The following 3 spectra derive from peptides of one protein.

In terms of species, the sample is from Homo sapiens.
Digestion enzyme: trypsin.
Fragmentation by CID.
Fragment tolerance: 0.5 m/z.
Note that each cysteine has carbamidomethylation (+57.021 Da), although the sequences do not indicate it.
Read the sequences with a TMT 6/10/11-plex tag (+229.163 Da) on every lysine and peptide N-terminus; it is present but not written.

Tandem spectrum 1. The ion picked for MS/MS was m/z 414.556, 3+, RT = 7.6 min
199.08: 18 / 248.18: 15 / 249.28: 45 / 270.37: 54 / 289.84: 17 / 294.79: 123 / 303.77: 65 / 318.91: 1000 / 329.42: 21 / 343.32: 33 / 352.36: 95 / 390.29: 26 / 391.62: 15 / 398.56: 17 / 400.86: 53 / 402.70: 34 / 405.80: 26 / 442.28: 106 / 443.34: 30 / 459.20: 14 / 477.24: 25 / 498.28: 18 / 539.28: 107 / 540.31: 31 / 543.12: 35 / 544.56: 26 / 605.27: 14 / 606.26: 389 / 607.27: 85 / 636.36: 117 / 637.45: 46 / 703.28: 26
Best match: CSEPPPVAR
Chance of being right: 99%
Could also be: -
Fragment matches: 442.28: y4, 539.28: y5, 270.37: y5^2, 636.36: y6, 318.91: y6^2, 390.29: b1, 477.24: b2, 606.26: b3, 703.28: b4, 352.36: b4^2, 400.86: b5^2, 343.32: b4-H2O^2, 443.34: y4 M+1, 540.31: y5 M+1, 607.27: b3 M+1, 637.45: y6 M+1

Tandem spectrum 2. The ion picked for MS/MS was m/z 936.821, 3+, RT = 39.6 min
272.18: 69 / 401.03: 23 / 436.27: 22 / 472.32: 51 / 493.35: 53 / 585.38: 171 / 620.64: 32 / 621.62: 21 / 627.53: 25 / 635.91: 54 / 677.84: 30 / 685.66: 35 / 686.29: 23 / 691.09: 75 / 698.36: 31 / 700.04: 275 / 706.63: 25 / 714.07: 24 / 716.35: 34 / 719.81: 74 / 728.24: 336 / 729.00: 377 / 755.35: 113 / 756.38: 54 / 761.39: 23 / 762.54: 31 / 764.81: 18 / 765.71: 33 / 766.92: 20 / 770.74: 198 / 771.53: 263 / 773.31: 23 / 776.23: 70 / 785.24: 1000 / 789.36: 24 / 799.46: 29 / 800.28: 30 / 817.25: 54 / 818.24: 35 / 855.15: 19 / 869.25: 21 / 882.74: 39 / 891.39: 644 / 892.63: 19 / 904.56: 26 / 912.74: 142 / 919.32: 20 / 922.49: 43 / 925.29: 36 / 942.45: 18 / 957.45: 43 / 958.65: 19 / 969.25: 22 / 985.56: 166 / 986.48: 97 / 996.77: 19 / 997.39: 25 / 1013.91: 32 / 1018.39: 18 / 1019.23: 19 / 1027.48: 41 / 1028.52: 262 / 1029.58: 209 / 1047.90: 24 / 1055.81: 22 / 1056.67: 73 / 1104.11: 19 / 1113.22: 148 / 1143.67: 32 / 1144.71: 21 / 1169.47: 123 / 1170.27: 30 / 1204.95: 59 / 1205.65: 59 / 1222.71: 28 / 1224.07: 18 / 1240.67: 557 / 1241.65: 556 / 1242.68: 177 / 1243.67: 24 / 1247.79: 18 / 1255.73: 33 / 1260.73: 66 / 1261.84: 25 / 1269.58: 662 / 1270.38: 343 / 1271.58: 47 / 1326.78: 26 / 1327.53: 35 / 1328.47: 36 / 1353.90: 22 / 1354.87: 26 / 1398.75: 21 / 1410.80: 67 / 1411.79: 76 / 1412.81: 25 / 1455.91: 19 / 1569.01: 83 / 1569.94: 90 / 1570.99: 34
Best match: RESNTPAPSTQGLPDSWGIIAEPR
Chance of being right: 99%
Could also be: -
Fragment matches: 272.18: y2, 472.32: y4, 585.38: y5, 755.35: y7, 1028.52: y9, 1143.67: y10, 1240.67: y11, 1353.90: y12, 1410.80: y13, 912.74: y17^2, 716.35: b4, 985.56: b7, 1398.75: b11, 700.04: b11^2, 728.24: b12^2, 1569.01: b13, 785.24: b13^2, 891.39: b15^2, 1027.48: b17^2, 1269.58: b22^2, 1222.71: y11-H2O, 799.46: b5-H2O, 1169.47: b9 or b20^2, 756.38: y7 M+1, 986.48: b7 M+1, 1029.58: y9 M+1, 1144.71: y10 M+1, 1569.94: b13 M+1

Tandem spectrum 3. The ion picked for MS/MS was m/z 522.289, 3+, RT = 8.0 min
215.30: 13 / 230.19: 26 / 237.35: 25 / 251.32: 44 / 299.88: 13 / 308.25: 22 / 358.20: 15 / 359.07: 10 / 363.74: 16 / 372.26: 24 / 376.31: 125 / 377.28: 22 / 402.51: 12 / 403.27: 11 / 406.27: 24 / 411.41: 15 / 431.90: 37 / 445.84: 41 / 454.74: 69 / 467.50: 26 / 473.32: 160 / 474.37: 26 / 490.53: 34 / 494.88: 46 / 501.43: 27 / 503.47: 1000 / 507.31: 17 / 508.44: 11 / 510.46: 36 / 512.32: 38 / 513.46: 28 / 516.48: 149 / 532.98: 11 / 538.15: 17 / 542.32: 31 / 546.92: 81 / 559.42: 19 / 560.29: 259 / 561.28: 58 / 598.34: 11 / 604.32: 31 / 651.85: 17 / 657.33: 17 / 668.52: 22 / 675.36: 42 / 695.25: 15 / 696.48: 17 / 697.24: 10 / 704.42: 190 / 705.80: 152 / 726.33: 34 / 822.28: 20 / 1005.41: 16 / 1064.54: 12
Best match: RDNQFDSPK
Chance of being right: 99%
Could also be: -
Fragment matches: 376.31: y1, 473.32: y2, 237.35: y2^2, 560.29: y3, 675.36: y4, 1064.54: y7, 501.43: b2, 251.32: b2^2, 308.25: b3^2, 372.26: b4^2, 445.84: b5^2, 503.47: b6^2, 546.92: b7^2, 542.32: y3-H2O, 726.33: b4-NH3, 516.48: precursor-H2O^3, 377.28: y1 M+1, 474.37: y2 M+1, 561.28: y3 M+1

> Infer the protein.
Insulin receptor substrate 4 (IRS4, O14654).

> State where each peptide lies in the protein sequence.
RESNTPAPSTQGLPDSWGIIAEPR (929-952), CSEPPPVAR (1065-1073), RDNQFDSPK (1246-1254).

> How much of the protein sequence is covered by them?
42 of the 1257 residues, or 3%.